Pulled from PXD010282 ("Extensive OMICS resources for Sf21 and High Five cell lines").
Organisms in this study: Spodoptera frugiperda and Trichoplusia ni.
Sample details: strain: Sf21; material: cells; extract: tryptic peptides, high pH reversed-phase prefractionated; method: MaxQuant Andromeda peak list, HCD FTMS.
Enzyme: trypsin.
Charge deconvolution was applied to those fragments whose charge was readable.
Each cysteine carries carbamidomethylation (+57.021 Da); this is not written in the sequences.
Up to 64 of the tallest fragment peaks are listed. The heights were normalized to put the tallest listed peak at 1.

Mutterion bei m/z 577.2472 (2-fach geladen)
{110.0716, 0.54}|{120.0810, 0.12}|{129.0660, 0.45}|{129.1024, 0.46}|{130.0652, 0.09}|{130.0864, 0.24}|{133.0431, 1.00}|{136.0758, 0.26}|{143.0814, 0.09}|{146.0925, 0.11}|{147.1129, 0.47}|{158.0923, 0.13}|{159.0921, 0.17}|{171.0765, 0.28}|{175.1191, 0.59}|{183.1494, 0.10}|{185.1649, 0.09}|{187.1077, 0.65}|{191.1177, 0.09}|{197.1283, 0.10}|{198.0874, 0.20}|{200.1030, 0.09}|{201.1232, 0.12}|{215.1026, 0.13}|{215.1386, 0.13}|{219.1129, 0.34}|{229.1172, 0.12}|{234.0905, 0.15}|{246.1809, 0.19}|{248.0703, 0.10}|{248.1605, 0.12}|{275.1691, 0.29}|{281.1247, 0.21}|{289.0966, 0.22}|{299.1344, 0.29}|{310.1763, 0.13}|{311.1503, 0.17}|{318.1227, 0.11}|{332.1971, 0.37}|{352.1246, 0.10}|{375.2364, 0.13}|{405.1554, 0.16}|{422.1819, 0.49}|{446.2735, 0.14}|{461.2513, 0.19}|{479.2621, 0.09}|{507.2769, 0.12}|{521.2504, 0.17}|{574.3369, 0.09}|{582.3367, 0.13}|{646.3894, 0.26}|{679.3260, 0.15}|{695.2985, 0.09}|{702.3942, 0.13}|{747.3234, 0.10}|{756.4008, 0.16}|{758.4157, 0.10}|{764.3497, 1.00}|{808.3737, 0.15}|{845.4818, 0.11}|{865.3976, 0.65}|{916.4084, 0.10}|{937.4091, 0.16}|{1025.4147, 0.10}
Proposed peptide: GACTWGVSCR (prob. 0.99)
Chemical formula: C46H72N16O15S2
Bond coverage: 6 of 9
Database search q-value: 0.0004
Labelled peaks: y1 +R 175.1191 | y3 +SC 422.1819 | y4 +V 521.2504 | y6 +WG 764.3497 | y7 +T 865.3976 | b2 +GA 129.0660 | b3 +C 289.0966 | y1-NH3 158.0923 | y2-NH3 318.1227 | y3-NH3 405.1554 | y5-NH3²⁺ 281.1247 | y6-NH3 747.3234 | C(cam) immonium 133.0431 | W immonium 159.0921